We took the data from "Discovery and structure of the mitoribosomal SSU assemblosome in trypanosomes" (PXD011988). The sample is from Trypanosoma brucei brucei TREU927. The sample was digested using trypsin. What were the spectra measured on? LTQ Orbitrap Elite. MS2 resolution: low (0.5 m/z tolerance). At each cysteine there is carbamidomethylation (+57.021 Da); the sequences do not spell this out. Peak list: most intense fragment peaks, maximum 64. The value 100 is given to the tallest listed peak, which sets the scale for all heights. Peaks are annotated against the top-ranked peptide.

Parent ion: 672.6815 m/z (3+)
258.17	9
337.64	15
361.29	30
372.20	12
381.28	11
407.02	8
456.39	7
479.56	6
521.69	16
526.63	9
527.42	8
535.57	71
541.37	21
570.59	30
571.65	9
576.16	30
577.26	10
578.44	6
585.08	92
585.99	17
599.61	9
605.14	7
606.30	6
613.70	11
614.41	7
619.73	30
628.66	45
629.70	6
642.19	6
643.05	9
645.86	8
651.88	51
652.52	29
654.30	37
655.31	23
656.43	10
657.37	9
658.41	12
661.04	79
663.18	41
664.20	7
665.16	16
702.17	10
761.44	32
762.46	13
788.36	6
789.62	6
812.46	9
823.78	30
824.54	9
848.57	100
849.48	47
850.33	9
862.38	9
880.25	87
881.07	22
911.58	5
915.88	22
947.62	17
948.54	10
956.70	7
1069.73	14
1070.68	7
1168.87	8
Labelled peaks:
- 361.29: y(2) +WR
- 761.44: y(6)
- 381.28: y(6)^2
- 848.57: y(7) +S
- 947.62: y(8) +V
- 702.17: y(13)^2
- 823.78: y(15)^2 +SR
- 880.25: y(16)^2 +L
- 915.88: y(17)^2 +A
- 258.17: b(2) +WA
- 614.41: b(5) +LSR
- 812.46: b(7) +PT
- 407.02: b(7)^2
- 956.70: b(9) +SG
- 1069.73: b(10) +L
- 535.57: b(10)^2
- 1168.87: b(11) +V
- 585.08: b(11)^2
- 628.66: b(12)^2 +S
- 526.63: b(10)-18^2
- 576.16: b(11)-18^2
- 619.73: b(12)-18^2
- 663.18: b(13)-18^2
- 762.46: y(6)+i
- 849.48: y(7)+i
- 948.54: y(8)+i
- 1070.68: b(10)+i
Shortlist:
  WALSRPTSGLVSSPSEWR (0.99)
Mods: none
Chemical formula: C90H138N26O27
Calculated monoisotopic mass: 2015.0225 Da
Share of listed intensity explained: 59%
Bond coverage: 10 of 17
Protein: TRUD domain-containing protein (Tb11.02.3800, Q385G9)
Taxon: Trypanosoma brucei
Observed mass: 2015.023 Da